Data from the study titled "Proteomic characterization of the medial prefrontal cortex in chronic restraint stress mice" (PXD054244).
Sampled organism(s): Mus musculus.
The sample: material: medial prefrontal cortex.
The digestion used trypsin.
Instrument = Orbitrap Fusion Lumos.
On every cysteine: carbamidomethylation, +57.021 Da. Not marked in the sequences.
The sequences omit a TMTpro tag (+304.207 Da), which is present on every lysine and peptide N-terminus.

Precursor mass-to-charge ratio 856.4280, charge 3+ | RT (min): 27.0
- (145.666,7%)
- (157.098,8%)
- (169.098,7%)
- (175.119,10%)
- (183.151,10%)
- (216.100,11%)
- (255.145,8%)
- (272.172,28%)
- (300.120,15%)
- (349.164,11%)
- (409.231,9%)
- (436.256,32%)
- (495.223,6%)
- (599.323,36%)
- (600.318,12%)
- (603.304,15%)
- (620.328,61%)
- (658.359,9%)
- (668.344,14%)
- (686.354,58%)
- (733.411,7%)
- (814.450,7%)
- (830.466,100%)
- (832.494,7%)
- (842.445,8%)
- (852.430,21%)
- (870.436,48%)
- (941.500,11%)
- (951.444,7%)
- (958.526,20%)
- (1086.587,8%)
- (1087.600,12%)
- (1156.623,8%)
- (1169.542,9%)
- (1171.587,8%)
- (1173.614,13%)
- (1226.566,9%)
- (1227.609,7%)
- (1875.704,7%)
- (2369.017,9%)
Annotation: y1 175.119, y2 272.172, y3 409.231, y5 620.328, y6 733.411, y7 830.466, y8 958.526, y9 1086.587, y10 1173.614, b1 436.256, b2 599.323, b3 686.354, b5 870.436, b8 1169.542, b9 1226.566, y2-NH3 255.145, y5-NH3 603.304, y8-NH3 941.500, y11-NH3 1227.609, b3-H2O 668.344, b5-H2O 852.430, a3 658.359, a5 842.445, int(PA) 169.098, int(SQ) 216.100, int(PSD) 300.120, int(PNH) 349.164
Leading candidate: MYSPSPSDGPASQQPLPNHPR [very high]
Modified residues: only the fixed ones | Monoisotopic mass: 2566.2559 Da | Intensity explained: 84% | Backbone bonds with an ion: 15 of 20 | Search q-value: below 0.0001 | Source protein: Protein transport protein Sec16A (Sec16a, E9QAT4)